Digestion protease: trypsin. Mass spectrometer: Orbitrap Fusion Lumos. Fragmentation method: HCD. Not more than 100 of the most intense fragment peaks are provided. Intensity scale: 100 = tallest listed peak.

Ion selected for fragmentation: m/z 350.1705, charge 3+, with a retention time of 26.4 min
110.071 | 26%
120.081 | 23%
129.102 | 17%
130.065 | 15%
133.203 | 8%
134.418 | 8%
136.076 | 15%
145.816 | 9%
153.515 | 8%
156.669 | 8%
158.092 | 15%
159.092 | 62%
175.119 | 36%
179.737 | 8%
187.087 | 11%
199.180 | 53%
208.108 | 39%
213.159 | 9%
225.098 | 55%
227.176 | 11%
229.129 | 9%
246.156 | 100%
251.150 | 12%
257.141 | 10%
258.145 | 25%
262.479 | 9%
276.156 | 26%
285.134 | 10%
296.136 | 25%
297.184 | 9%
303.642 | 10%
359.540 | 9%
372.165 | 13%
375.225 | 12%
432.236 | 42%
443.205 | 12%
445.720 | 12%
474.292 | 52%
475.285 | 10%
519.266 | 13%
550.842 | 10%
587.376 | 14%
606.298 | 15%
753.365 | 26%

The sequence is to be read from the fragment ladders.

The 3+ precursor ion, m/z 350.1705, has neutral mass 1047.490 Da.

y ladder (C-terminus first), start = water + proton (19.018):
y1 175.119: +156.101 = R
y2 246.156: +71.037 = A
y3 432.236: +186.080 = W
y4 519.266: +87.030 = S
y5 606.298: +87.032 = S
y6 753.365: +147.067 = F
What is left from the last y ion to MH+: 295.13 = a stretch of undetermined residues

b series from the N-terminal end, starting value H+ (1.007):
b 296.136: +295.129 = a stretch of undetermined residues
b 443.205: +147.069 = F

So far the sequence reads [295.129]FSSWAR, with masses in place of the unread parts.

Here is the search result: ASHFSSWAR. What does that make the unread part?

295.129: ASH, 295.128 by calculation
Calculated mass 1047.489 Da; observed 1047.490 Da.

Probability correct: 99%
Fragment matches: 246.156 y2, 159.092 W immonium, 225.098 int(SH), 432.236 y3, 208.108 y3-NH3^2+, 175.119 y1, 753.365 y6, 110.071 H immonium, 296.136 b3, 120.081 F immonium, 606.298 y5, 158.092 y1-NH3, 519.266 y4, 372.165 int(SHF), 443.205 b4, 445.720 y7^2+, 257.141 int(HF-CO), 285.134 int(HF), 229.129 y2-NH3